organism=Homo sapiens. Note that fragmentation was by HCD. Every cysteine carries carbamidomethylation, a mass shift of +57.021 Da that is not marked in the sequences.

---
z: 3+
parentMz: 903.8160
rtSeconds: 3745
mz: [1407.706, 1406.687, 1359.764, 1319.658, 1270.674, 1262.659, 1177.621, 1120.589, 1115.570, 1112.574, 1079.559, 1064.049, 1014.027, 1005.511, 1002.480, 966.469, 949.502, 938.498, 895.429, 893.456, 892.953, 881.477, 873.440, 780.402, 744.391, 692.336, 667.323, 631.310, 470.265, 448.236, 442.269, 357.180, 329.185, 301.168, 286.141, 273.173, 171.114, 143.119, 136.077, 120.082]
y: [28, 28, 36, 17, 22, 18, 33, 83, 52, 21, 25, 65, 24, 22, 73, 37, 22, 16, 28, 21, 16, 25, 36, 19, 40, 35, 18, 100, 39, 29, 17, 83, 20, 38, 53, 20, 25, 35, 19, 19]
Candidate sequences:
  GLDAIITQLLNQFENTGPPPADKEK [0.90]
Modifications: none; Formula: C120H193N31O40; Mass error: +8.9 ppm; Intensity explained: 40%; Taxon: Homo sapiens; Neutral mass: 2708.426 Da; Residues the ladder does not order: G1-L2, T7-Q8, L10-T16, P18-K25
Ions assigned:
imm(F)	120.082
a(2)	143.119
b(2)	171.114
b(3)	286.141
a(4)	329.185
b(4)	357.180
a(5)	442.269
b(5)	470.265
y(8)	881.477
y(16)++	892.953
y(16)++ 13C	893.456
y(9)	938.498
y(17)++	949.502
y(19)++	1064.049
y(20)++	1120.589